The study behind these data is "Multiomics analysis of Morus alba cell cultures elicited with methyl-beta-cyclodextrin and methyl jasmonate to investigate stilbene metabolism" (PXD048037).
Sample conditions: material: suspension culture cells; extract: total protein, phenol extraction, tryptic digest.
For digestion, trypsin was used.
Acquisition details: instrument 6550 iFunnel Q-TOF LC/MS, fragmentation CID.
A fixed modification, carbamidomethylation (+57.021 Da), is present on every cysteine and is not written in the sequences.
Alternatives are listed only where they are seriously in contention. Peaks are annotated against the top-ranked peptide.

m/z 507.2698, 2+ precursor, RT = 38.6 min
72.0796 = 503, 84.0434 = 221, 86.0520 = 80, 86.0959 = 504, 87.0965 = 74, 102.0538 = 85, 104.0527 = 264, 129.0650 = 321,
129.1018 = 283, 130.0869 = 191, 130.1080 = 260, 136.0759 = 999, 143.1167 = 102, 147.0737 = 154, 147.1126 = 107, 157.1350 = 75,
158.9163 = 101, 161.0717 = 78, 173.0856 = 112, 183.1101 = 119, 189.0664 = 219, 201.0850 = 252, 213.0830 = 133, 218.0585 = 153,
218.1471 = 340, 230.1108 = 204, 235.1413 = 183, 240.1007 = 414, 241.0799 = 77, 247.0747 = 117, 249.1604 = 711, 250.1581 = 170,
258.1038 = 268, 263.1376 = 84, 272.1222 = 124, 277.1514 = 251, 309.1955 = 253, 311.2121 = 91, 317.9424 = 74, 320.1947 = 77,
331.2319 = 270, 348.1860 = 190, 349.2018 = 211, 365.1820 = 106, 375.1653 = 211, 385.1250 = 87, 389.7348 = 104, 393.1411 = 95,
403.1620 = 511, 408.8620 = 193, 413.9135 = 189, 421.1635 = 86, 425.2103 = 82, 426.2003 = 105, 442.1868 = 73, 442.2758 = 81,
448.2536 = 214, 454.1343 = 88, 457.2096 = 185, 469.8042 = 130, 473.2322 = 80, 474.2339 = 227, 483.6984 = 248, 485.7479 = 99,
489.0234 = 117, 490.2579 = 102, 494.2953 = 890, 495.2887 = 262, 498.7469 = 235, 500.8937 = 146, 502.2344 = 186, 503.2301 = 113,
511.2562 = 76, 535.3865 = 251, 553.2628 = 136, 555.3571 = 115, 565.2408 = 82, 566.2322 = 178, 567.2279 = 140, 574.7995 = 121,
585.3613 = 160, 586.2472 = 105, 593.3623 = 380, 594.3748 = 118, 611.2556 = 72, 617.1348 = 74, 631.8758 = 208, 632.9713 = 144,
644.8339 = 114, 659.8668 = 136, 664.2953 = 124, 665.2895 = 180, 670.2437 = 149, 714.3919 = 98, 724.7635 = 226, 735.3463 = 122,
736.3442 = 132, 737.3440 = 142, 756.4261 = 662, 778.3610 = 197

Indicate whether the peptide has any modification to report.
Nope.

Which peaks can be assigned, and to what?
[(147.11, "y1 +K"), (218.15, "y2 +A"), (331.23, "y3 +L"), (494.30, "y4 +Y"), (593.36, "y5 +V"), (756.43, "y6 +Y"), (258.10, "b2 +EQ"), (421.16, "b3 +Y"), (129.10, "y1-H2O"), (130.09, "y1-NH3"), (240.10, "b2-H2O"), (241.08, "b2-NH3"), (403.16, "b3-H2O"), (502.23, "b4-H2O"), (665.29, "b5-H2O"), (778.36, "b6-H2O"), (102.05, "a1"), (230.11, "a2"), (498.75, "precursor-NH3²⁺"), (426.20, "internal YVY"), (72.08, "imm V"), (84.04, "imm E-H2O"), (86.10, "imm L/I"), (136.08, "imm Y")]

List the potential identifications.
EQYVYLAK (near certain)

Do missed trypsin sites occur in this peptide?
None present.

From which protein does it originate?
14-3-3e protein (A0A0G2SJA8), residues 12 to 19 (not unique: other genes encoding it, 3).

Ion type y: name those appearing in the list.
y1, y2, y3, y4, y5 and y6.

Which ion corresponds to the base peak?
Peak at m/z 136.0759, assigned imm Y: the immonium ion of tyrosine.